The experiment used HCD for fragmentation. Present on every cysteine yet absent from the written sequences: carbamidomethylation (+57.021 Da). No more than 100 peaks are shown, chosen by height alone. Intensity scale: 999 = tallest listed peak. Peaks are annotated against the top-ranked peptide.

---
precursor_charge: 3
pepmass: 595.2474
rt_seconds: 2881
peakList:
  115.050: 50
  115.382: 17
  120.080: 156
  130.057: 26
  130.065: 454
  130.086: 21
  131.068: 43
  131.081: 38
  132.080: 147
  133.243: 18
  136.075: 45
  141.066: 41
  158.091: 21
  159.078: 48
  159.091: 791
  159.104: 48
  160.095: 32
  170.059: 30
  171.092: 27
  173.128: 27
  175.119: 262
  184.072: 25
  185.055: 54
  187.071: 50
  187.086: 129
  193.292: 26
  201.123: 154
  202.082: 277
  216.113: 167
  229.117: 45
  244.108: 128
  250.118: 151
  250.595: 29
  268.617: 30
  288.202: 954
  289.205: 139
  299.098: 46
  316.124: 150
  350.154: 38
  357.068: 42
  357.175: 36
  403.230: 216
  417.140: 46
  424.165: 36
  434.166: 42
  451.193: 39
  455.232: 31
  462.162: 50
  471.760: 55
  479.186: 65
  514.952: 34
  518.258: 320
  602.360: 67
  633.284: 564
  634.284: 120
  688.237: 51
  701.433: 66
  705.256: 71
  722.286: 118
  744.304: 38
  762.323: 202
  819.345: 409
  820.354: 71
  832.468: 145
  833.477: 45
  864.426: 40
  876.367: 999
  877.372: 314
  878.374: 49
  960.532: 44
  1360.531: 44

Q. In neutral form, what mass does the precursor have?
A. Subtract 1.00728 from the m/z and multiply the result by 3: 1782.720 Da.

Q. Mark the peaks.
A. 175.119 -> y1; 288.202 -> y2; 403.230 -> y3; 518.258 -> y4; 633.284 -> y5; 762.323 -> y6; 819.345 -> y7; 876.367 -> y8; 202.082 -> b2; 316.124 -> b3; 479.186 -> b4; 722.286 -> b6; 158.091 -> y1-NH3; 184.072 -> b2-H2O; 185.055 -> b2-NH3; 299.098 -> b3-NH3; 462.162 -> b4-NH3; 705.256 -> b6-NH3; 451.193 -> a4; 115.050 -> int. GG; 187.071 -> int. GE; 201.123 -> int. DL-CO; 216.113 -> int. WG-CO; 229.117 -> int. DL; 244.108 -> int. WG; 136.075 -> imm. Y; 159.091 -> imm. W; 160.095 -> imm. W iso1; 289.205 -> y2 iso1; 634.284 -> y5 iso1; 820.354 -> y7 iso1; 877.372 -> y8 iso1; 878.374 -> y8 iso2

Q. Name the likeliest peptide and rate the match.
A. SNNYWGWGGEDDDLR (0.99)